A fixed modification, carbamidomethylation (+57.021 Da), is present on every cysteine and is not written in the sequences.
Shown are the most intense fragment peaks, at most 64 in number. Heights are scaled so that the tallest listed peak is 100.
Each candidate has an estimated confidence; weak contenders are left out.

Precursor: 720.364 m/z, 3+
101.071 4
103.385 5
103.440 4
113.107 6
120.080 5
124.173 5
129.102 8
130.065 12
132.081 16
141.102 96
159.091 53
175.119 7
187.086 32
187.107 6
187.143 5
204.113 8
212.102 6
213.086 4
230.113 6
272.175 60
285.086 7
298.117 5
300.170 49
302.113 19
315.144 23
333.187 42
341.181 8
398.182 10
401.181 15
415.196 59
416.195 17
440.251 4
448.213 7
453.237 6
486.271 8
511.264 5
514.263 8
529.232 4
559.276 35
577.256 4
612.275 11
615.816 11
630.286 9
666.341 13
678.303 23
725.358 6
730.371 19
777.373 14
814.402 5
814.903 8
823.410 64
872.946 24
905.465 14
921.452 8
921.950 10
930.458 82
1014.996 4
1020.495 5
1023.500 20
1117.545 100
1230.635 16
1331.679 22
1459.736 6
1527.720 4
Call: LWDVWQTLPDKVTEDGTR (very high)
Modified residues: none
Chemical formula: C97H147N25O31
Calculated monoisotopic mass: 2158.0695 Da
Matched intensity: 78%
Precursor neutral mass: 2158.070 Da
Residues the ladder does not order: G16-T17
Labelled peaks:
101.07 → immonium Q
159.09 → immonium W
175.12 → y1
212.10 → int(QT-H2O)
213.09 → int(PD)
230.11 → int(QT)
272.18 → a2
300.17 → b2
302.11 → int(WD)
315.14 → int(WQ)
333.19 → y3
341.18 → int(PDK)
398.18 → int(WQT-H2O)
401.18 → int(WDV)
415.20 → b3
416.20 → int(WQT)
440.25 → int(QTLP)
448.21 → y4
453.24 → y8++
486.27 → a4
514.26 → b4
559.28 → y10++
577.26 → y5
615.82 → y11++
666.34 → y12++
678.30 → y6
730.37 → y13++
777.37 → y7
814.40 → y14-H2O++
814.90 → y14-NH3++
823.41 → y14++
872.95 → y15++
905.47 → y8
921.45 → y16-H2O++
921.95 → y16-NH3++
930.46 → y16++
1020.50 → y9
1023.50 → y17++
1117.55 → y10
1230.64 → y11
1331.68 → y12
1459.74 → y13

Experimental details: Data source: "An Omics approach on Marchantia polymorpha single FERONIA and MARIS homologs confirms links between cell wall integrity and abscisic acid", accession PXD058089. The sample was prepared from Marchantia polymorpha. The sample: run type: fraction series; material: thallus with rhizoids; pooled conditions: Tak-1, Tak-2, Mpfer-1, Mpmri-1; extract: strong cation exchange fractionation; fraction: SCX fraction 8. Proteins were cut into peptides with trypsin. Fragmentation was carried out by HCD, with Q Exactive Plus as the instrument.